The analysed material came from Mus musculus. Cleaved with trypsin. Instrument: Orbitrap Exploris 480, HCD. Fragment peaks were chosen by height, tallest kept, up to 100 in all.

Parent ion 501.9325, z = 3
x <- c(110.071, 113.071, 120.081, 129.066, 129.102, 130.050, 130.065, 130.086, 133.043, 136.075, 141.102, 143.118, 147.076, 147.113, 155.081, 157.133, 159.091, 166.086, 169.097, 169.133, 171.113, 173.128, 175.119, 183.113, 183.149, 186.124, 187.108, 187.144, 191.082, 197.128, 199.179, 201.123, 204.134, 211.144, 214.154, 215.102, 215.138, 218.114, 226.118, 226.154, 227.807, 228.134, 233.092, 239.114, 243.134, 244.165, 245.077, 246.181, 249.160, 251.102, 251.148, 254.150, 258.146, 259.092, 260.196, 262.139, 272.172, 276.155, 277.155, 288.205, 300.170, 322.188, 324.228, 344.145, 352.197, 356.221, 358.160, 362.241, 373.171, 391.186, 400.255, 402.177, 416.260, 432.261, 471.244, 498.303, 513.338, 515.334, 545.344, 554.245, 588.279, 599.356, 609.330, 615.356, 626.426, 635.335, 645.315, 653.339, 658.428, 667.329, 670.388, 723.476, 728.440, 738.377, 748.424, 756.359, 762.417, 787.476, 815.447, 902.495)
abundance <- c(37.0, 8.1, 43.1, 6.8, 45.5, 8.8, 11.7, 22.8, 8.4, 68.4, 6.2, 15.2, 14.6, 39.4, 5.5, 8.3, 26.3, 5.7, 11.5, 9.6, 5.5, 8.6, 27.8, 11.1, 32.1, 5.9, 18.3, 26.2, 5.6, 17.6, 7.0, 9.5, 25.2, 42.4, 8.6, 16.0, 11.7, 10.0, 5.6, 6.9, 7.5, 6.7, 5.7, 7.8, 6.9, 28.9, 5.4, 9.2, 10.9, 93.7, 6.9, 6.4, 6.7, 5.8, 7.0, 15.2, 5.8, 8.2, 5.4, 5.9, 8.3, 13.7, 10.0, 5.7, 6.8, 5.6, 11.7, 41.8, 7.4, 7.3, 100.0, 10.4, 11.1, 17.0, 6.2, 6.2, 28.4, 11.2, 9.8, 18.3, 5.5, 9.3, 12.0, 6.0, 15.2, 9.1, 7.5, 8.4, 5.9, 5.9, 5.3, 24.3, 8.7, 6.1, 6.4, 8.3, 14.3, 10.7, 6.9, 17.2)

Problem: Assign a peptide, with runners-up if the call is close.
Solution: {"LAHPFSLAIYEDK": "very high, 99%"}

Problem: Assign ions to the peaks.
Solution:
  110.07 Imm-H
  120.08 Imm-F
  129.10 y1-H2O
  130.09 y1-NH3
  136.08 Imm-Y
  147.11 y1
  157.13 a2
  262.14 y2
  322.19 b3
  373.17 y3-H2O
  391.19 y3
  554.25 y4
  635.34 b6-H2O
  653.34 b6
  667.33 y5
Another precursor seems to contribute: DYPLIPVGK (2+), giving y2 204.13, y4 400.26, y5 513.34, y6 626.43, y7 723.48